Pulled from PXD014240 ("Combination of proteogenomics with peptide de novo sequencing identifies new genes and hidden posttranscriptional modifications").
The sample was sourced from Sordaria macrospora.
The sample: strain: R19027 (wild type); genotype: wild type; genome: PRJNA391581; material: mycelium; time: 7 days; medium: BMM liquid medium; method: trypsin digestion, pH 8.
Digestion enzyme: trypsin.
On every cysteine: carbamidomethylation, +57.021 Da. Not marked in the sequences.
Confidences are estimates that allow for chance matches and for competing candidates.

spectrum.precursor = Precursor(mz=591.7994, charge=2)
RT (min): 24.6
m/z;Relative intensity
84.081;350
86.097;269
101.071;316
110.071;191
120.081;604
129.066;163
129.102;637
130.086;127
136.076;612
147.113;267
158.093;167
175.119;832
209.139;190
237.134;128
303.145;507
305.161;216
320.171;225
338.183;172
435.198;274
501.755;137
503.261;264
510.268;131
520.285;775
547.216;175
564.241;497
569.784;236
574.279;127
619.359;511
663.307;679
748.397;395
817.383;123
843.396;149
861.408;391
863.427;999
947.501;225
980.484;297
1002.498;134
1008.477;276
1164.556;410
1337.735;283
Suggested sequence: YRDEVPTFR
Reliability: 99%
Competing matches: -
Modified residues: none | Precursor mass error: +1.1 ppm | Share of listed intensity explained: 69% | Cleavages seen: 7 of 8 | Measured neutral mass: 1181.584 Da | Order taken from the database: P6-T7
Annotated peaks:
120.081: immonium F
136.076: immonium Y
158.093: y1-NH3
175.119: y1
303.145: b2-NH3
305.161: y2-NH3
320.171: b2
435.198: b3
501.755: y8-NH3^2+
503.261: y4-NH3
510.268: y8^2+
520.285: y4
547.216: b4-NH3
564.241: b4
619.359: y5
663.307: b5
748.397: y6
843.396: b7-H2O
861.408: b7
863.427: y7
980.484: a8
1002.498: y8-NH3
1008.477: b8